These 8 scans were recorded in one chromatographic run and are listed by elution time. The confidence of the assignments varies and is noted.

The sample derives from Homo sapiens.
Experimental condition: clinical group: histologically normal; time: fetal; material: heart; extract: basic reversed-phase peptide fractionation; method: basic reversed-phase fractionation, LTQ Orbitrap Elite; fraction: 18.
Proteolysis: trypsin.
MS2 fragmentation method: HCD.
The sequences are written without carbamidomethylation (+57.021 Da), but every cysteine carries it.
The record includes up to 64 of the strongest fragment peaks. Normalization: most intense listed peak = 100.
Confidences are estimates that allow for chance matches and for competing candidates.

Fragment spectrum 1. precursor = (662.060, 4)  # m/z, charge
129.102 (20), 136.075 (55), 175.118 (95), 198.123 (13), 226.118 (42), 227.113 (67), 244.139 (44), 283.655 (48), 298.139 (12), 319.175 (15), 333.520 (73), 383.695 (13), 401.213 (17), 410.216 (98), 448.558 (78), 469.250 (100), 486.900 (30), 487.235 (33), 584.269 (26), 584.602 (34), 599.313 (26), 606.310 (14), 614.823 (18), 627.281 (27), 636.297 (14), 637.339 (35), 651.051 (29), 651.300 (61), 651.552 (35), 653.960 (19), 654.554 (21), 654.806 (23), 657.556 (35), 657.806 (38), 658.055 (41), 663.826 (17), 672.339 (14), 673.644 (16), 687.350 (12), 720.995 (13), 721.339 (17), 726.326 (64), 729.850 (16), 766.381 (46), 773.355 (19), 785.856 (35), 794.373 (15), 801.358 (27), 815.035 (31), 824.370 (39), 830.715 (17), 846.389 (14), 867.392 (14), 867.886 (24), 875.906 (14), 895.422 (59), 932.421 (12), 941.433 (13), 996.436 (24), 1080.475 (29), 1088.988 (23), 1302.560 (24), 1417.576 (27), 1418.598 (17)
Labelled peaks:
imm Y 136.075
y1 175.118
PQ-CO internal 198.123
PQ internal 226.118
b2-NH3 227.113
b2 244.139
b5^2+ 283.655
PAE internal 298.139
b6^2+ 319.175
y8^3+ 333.520
b7^2+ 383.695
y3 401.213
y10^3+ 410.216
y11^3+ 448.558
b4 469.250
y12^3+ 486.900
y12^3+ isotope 487.235
y14^3+ 584.269
y14^3+ isotope 584.602
y5 599.313
y10-NH3^2+ 606.310
y10^2+ 614.823
y15^3+ 627.281
b6 637.339
b16^3+ 653.960
parent-H2O^4+ 657.556
parent-NH3^4+ 657.806
parent-NH3^4+ isotope 658.055
y11-NH3^2+ 663.826
y11^2+ 672.339
y12-NH3^2+ 721.339
y18^3+ 726.326
y12^2+ 729.850
b7 766.381
y13-NH3^2+ 785.856
y13^2+ 794.373
y20^3+ 801.358
b21^3+ 824.370
y14-NH3^2+ 867.392
y14-NH3^2+ isotope 867.886
y14^2+ 875.906
b8 895.422
y16-NH3^2+ 996.436
y18-NH3^2+ 1080.475
y18^2+ 1088.988
b11 1302.560
b12 1417.576
Suggested sequence: SRPQPAEEYEDDTERRSPTPER
How sure: 99%
Alternative assignments: none in contention

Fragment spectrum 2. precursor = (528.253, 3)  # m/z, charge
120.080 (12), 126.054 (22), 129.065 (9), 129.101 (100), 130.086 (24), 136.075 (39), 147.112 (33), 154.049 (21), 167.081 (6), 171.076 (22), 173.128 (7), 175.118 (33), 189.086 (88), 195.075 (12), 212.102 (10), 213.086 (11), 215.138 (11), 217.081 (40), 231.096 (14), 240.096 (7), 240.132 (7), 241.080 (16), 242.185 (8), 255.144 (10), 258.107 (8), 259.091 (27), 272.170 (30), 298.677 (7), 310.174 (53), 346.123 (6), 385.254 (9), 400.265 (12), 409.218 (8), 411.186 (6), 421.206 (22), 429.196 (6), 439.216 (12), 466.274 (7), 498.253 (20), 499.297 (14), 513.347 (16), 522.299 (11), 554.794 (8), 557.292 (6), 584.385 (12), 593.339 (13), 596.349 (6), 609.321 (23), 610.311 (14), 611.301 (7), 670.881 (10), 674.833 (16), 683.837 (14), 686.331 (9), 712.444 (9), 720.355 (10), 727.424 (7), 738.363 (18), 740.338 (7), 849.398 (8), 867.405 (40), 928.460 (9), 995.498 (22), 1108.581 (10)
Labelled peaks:
y1-H2O 129.101
y1-NH3 130.086
imm Y 136.075
y1 147.112
a2 189.086
b2 217.081
EE-CO internal 231.096
EE-H2O internal 241.080
LK internal 242.185
EE internal 259.091
y2 310.174
b3 346.123
y3-H2O 421.206
EEGI internal 429.196
y3 439.216
y8^2+ 498.253
y9^2+ 554.794
y5 609.321
y10-H2O^2+ 610.311
y11-H2O^2+ 674.833
y11^2+ 683.837
y6-H2O 720.355
y6 738.363
y7-H2O 849.398
y7 867.405
y8 995.498
y9 1108.581
Suggested sequence: SEEQ(+0.98)LKEEGIEYK
How sure: 98%
Alternative assignments: none in contention

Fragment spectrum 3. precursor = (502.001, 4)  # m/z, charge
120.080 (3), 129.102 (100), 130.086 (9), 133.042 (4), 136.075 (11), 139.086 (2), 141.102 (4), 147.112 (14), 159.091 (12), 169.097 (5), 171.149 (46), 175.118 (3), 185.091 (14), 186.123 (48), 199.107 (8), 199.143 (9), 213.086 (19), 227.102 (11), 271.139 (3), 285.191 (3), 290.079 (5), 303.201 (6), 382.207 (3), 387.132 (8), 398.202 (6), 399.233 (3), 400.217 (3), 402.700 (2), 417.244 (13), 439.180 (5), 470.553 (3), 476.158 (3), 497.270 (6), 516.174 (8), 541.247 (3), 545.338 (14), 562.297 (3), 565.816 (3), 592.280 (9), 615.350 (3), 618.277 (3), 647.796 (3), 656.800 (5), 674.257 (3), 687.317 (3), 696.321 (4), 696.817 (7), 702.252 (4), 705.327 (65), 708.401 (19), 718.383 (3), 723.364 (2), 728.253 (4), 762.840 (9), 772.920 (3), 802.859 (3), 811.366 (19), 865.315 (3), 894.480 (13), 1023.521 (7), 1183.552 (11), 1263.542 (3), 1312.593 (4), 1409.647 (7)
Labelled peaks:
y1-H2O 129.102
y1-NH3 130.086
imm C(cam) 133.042
imm Y 136.075
y1 147.112
imm W 159.091
a2 171.149
PD-CO internal 185.091
GK internal 186.123
PE-CO internal 199.107
b2 199.143
PD internal 213.086
PE internal 227.102
NGV internal 271.139
y3-H2O 285.191
EC internal 290.079
y3 303.201
PEC internal 387.132
GKPD internal 398.202
y4-H2O 399.233
y4-NH3 400.217
y4 417.244
PDPE internal 439.180
y11^3+ 470.553
CEW internal 476.158
PECE internal 516.174
y13^3+ 541.247
y5 545.338
y9^2+ 592.280
y10-H2O^2+ 647.796
y10^2+ 656.800
y11-H2O^2+ 696.321
y11-NH3^2+ 696.817
PECEW internal 702.252
y11^2+ 705.327
y6 708.401
PDPECE internal 728.253
y12^2+ 762.840
y13-NH3^2+ 802.859
y13^2+ 811.366
PECEWY internal 865.315
y7 894.480
y8 1023.521
y9 1183.552
y10 1312.593
y11 1409.647
Suggested sequence: VVGKPDPECEWYKNGVK
How sure: 99%
Alternative assignments: none in contention

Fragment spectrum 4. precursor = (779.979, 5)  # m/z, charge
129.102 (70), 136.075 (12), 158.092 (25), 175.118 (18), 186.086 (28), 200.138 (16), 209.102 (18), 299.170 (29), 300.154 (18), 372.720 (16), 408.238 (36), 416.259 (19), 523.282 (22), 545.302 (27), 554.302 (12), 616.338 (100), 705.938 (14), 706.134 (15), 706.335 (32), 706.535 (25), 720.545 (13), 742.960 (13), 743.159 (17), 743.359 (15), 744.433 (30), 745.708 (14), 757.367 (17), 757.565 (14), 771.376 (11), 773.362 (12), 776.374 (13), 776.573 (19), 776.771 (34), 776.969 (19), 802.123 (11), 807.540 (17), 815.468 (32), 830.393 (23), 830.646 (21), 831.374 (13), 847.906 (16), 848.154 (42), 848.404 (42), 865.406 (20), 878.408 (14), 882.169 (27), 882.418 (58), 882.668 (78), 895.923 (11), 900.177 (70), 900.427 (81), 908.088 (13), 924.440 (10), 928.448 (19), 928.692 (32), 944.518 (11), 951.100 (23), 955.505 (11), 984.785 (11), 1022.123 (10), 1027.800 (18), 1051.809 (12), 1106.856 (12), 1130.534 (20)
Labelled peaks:
imm Y 136.075
a2 158.092
y1 175.118
b2 186.086
b3 299.170
y6^2+ 372.720
y7^2+ 408.238
y3 416.259
y9^2+ 523.282
y4 545.302
y5 616.338
y31^5+ 742.960
y31^5+ isotope 743.159
y31^5+ 2nd isotope 743.359
y6 744.433
y18^3+ 745.708
parent-H2O^5+ 776.374
parent-NH3^5+ 776.573
parent-NH3^5+ isotope 776.771
parent-NH3^5+ 2nd isotope 776.969
y7 815.468
b15^2+ 831.374
b23^3+ 908.088
y8 944.518
b24^3+ 951.100
b25^3+ 984.785
b26^3+ 1027.800
y27^3+ 1106.856
y28^3+ 1130.534
Suggested sequence: NALAHALQ(+0.98)SARHDCDLLREQYEEETEAKAELQR
How sure: 50%
Alternative assignments: NALAHALQSARHDCDLLREQYEEETEAKAELQR picked at isotope +1 (confidence 25%); NALAHALQSARHDCDLLREQ(+0.98)YEEETEAKAELQR (confidence 10%)

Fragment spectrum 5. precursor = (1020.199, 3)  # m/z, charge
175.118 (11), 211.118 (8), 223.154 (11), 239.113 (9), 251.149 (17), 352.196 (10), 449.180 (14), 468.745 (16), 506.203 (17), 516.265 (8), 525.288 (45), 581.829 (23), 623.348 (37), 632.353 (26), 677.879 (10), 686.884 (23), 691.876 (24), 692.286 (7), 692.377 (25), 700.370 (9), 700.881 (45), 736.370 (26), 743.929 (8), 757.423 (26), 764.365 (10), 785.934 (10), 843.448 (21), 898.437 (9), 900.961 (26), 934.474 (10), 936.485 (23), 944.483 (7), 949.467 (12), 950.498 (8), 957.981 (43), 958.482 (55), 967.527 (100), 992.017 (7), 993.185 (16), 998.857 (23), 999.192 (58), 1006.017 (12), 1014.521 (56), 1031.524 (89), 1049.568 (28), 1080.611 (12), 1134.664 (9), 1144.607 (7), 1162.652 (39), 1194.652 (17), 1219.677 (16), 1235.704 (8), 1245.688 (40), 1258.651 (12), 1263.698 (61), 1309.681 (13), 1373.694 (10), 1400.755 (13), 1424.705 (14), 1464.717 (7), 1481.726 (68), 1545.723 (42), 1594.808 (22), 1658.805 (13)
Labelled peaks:
y1 175.118
TH-CO internal 211.118
a2 223.154
TH internal 239.113
b2 251.149
LTH internal 352.196
b8^2+ 468.745
y9^2+ 516.265
b9^2+ 525.288
b10^2+ 581.829
b11-H2O^2+ 623.348
b11^2+ 632.353
b12-H2O^2+ 691.876
b12-H2O^2+ isotope 692.377
y6-CH4SO 700.370
b12^2+ 700.881
b6 736.370
b13^2+ 757.423
y6 764.365
b14^2+ 785.934
b15^2+ 843.448
y16^2+ 898.437
b16^2+ 900.961
y8 934.474
b8 936.485
b17-NH3^2+ 949.467
b17^2+ 957.981
b17^2+ isotope 958.482
y9-CH4SO 967.527
parent-CH4SO^3+ 998.857
parent-CH4SO^3+ isotope 999.192
b18-NH3^2+ 1006.017
b18^2+ 1014.521
y9 1031.524
b9 1049.568
y10-CH4SO 1080.611
y10 1144.607
b10 1162.652
y11-CH4SO 1194.652
a11 1235.704
b11-H2O 1245.688
y11 1258.651
b11 1263.698
y12-CH4SO 1309.681
b12 1400.755
y13-CH4SO 1424.705
y14-CH4SO 1481.726
y14 1545.723
y15-CH4SO 1594.808
y15 1658.805
Suggested sequence: HLDRVDSILLTHIGDDNLPGINSM(+15.99)LQR
How sure: 99%
Alternative assignments: none in contention

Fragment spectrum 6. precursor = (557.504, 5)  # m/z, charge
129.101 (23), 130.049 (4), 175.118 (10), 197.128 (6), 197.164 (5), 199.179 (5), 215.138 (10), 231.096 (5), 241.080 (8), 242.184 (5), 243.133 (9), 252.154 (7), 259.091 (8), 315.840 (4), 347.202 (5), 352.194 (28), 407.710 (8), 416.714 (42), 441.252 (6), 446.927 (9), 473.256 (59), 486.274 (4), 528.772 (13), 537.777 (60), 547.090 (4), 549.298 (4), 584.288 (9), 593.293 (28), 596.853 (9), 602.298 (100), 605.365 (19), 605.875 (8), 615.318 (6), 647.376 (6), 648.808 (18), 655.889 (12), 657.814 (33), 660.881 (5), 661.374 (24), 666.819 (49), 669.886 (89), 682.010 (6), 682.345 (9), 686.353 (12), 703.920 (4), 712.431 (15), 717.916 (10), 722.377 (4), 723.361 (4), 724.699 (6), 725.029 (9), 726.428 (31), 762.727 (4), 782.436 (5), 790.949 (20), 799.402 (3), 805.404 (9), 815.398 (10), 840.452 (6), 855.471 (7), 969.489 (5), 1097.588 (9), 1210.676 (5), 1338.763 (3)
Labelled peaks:
y1 175.118
EL-CO internal 215.138
EE-CO internal 231.096
EE-H2O internal 241.080
b2 242.184
EL internal 243.133
y4^2+ 252.154
EE internal 259.091
y8^3+ 315.840
y3 347.202
y6^2+ 352.194
y7-H2O^2+ 407.710
y7^2+ 416.714
b11^3+ 446.927
y8^2+ 473.256
y4-NH3 486.274
y9-H2O^2+ 528.772
y9^2+ 537.777
y10-H2O^2+ 593.293
b10-NH3^2+ 596.853
y10^2+ 602.298
b10^2+ 605.365
y5-NH3 615.318
y11-H2O^2+ 657.814
b11-H2O^2+ 660.881
b11-NH3^2+ 661.374
y11^2+ 666.819
b11^2+ 669.886
y17^3+ 682.010
y17^3+ isotope 682.345
y6-NH3 686.353
b12-NH3^2+ 717.916
y12^2+ 723.361
y18^3+ 724.699
y18^3+ isotope 725.029
b12^2+ 726.428
b13-NH3^2+ 782.436
b13^2+ 790.949
y20^3+ 805.404
y7-NH3 815.398
b14^2+ 855.471
b11 1338.763
Suggested sequence: KLKELQARIEELEEELEAERTAR
How sure: 99%
Alternative assignments: none in contention

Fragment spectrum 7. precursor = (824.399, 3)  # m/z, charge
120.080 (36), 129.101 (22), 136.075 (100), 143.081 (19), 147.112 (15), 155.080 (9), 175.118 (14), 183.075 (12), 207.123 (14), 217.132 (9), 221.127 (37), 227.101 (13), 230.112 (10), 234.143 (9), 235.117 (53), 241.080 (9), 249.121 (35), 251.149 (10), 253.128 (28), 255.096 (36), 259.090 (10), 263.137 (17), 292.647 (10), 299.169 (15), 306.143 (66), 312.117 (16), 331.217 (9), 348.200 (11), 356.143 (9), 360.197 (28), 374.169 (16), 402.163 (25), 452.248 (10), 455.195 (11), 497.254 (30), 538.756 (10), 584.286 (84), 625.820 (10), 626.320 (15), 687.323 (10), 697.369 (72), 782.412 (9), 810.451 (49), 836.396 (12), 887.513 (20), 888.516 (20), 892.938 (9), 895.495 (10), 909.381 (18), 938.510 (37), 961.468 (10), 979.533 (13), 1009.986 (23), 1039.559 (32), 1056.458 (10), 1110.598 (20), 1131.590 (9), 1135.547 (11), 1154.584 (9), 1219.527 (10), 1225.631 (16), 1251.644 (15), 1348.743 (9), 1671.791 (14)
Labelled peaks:
imm F 120.080
imm Y 136.075
b1 143.081
y1 175.118
PH-CO internal 207.123
TQ internal 230.112
PH internal 235.117
HL internal 251.149
y5^2+ 292.647
b2 306.143
PHL internal 348.200
y3 360.197
y4 497.254
y5 584.286
b5 687.323
y6 697.369
y7 810.451
y15^2+ 836.396
y16^2+ 892.938
y8 938.510
y17^2+ 961.468
y18^2+ 1009.986
y9 1039.559
y10 1110.598
y11 1225.631
y15 1671.791
Suggested sequence: (+43.01)-VYFPHLSACQDATQLLSHGQR
How sure: 99%
Alternative assignments: none in contention

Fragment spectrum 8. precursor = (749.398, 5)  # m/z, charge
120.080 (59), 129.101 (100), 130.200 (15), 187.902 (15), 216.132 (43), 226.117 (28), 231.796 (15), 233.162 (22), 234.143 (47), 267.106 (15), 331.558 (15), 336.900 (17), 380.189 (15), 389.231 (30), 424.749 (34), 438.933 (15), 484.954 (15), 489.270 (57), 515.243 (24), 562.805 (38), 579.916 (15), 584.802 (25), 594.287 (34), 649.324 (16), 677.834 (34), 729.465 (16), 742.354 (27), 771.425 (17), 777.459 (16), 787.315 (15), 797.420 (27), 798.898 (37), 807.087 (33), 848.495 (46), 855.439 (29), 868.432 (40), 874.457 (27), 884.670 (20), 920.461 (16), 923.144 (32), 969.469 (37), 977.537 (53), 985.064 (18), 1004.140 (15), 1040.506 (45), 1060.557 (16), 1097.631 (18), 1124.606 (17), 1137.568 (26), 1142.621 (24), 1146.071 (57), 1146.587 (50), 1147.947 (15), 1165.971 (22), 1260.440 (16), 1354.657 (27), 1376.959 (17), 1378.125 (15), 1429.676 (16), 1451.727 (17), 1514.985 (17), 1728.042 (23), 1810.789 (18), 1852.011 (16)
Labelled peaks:
imm F 120.080
y1-H2O 129.101
y2-H2O 216.132
PQ internal 226.117
y2 234.143
HE internal 267.106
HEL internal 380.189
b7^2+ 389.231
b8^2+ 424.749
b9^2+ 489.270
b10^2+ 562.805
y10^2+ 584.802
y5 594.287
y11^2+ 649.324
y12^2+ 677.834
y13^2+ 742.354
b7 777.459
y14^2+ 798.898
y21^3+ 807.087
b8 848.495
y15^2+ 855.439
y8 969.469
b9 977.537
y9 1040.506
b10 1124.606
y20-NH3^2+ 1137.568
y20^2+ 1146.071
y12 1354.657
Suggested sequence: VKVHELAAEFISKPQNLEILEGEKAEFVCSISK
How sure: 99%
Alternative assignments: none in contention